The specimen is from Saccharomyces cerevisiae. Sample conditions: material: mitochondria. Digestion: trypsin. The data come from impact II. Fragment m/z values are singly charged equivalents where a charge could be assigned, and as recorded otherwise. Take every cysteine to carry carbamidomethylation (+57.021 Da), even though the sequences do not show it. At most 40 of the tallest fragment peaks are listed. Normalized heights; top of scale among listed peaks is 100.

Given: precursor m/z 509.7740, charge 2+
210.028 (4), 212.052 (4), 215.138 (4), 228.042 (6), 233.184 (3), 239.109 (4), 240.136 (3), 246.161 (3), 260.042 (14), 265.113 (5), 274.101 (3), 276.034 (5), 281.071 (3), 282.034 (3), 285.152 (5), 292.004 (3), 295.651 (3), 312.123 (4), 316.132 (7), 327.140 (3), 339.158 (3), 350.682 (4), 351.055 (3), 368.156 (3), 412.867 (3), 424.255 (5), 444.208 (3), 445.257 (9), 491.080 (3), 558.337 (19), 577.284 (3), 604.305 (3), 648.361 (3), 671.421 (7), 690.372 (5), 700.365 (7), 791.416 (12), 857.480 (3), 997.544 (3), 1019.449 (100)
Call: NLTIEEATK - probable
Mods: none
Formula: C43H75N11O17
Precursor mass error: -0.8 ppm
Matched intensity: 11%
Backbone bonds with an ion: 4 of 8
From protein: Peroxisomal catalase A (CTA1, P15202)
Position in protein: 241-249
Species: Saccharomyces cerevisiae
Stretches of unproven order: N1-L2, A7-K9
Fragment assignments: {"424.26": "b4-18", "577.28": "y5", "690.37": "y6", "700.37": "b6", "791.42": "y7"}